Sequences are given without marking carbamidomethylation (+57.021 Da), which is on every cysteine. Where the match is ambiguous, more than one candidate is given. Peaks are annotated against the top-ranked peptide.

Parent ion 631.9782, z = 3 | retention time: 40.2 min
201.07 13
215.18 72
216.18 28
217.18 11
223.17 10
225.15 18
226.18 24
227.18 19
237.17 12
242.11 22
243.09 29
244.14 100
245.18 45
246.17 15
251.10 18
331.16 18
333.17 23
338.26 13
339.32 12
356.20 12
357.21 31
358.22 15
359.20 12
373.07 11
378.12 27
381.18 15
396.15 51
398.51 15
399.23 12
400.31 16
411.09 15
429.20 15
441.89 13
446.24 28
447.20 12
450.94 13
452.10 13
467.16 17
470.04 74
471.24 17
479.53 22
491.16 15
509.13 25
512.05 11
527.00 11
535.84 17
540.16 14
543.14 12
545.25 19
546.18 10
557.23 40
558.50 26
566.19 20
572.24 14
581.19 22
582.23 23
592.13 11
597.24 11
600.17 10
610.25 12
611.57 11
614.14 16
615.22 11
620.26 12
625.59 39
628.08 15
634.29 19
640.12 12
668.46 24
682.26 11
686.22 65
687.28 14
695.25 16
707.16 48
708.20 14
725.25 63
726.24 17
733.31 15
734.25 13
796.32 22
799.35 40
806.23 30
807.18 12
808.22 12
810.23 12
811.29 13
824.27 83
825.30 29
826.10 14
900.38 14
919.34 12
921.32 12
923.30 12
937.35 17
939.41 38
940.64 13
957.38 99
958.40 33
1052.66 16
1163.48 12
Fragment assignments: 333.17 = y3, 470.04 = y4, 557.23 = y5, 686.22 = y6, 799.35 = y7, 900.38 = y8, 450.94 = y8++, 957.38 = y9, 535.84 = y10++, 396.15 = b3, 509.13 = b4, 610.25 = b5, 725.25 = b6, 824.27 = b7, 937.35 = b8, 491.16 = b4-H2O, 919.34 = b8-H2O, 796.32 = a7, 687.28 = y6 isotope, 726.24 = b6 isotope, 825.30 = b7 isotope, 958.40 = y9 isotope
Possible sequences:
1) EEHLTDVIGTLESHGEK (99%)
PTMs: none; Error: +0.6 ppm; Matched intensity: 34%; Bond coverage: 12 of 16; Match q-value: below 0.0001

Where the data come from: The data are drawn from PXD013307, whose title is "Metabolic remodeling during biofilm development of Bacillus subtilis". The biological source of the sample is Bacillus subtilis subsp. subtilis NCIB 3610 = ATCC 6051 = DSM 10. Sample details: strain: NCIB 3610; material: pellicle biofilm cells; time: 28 h. The protease here was trypsin. Fragmentation: HCD. Expect fragment mass errors of up to 0.5 m/z.